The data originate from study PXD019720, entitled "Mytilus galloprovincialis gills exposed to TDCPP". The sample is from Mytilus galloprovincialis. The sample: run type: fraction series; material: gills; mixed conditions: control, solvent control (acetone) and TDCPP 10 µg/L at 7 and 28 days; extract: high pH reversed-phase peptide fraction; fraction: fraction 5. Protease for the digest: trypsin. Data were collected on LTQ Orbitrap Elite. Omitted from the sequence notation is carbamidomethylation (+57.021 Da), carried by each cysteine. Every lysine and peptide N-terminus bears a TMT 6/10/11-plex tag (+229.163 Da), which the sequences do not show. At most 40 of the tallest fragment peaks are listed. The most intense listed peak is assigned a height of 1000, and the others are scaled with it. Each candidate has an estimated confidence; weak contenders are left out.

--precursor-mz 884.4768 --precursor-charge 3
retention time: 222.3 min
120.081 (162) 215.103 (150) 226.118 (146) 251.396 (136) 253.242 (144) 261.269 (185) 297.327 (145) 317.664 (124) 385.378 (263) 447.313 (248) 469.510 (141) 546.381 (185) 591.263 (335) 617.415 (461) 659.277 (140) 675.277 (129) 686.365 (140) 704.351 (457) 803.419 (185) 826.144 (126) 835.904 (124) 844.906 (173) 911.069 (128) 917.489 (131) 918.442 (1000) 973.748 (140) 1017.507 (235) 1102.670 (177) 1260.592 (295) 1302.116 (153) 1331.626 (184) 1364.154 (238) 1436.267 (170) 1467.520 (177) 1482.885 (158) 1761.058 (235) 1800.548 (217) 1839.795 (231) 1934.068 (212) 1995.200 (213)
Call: DMDIVDVNEAFAPQFLAVAK
Assignment confidence: 0.99
Formula: C115[13C]8H193N25[15N]2O35S
Precursor mass error: +0.1 ppm
Intensity explained: 49%
Bonds covered: 11 of 19
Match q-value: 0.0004
Neutral mass: 2650.409 Da
Order not shown by the fragments: D1-D3, N8-E9, F11-A12, P13-L16, A19-K20
Interpreted peaks: {"918.442": "b6", "617.415": "y4", "704.351": "b4", "591.263": "b3", "1260.592": "b9", "447.313": "y2", "1017.507": "b7", "803.419": "b5", "546.381": "y3", "1331.626": "b10", "1102.670": "y8", "120.081": "immonium F", "215.103": "VD internal", "226.118": "PQ internal"}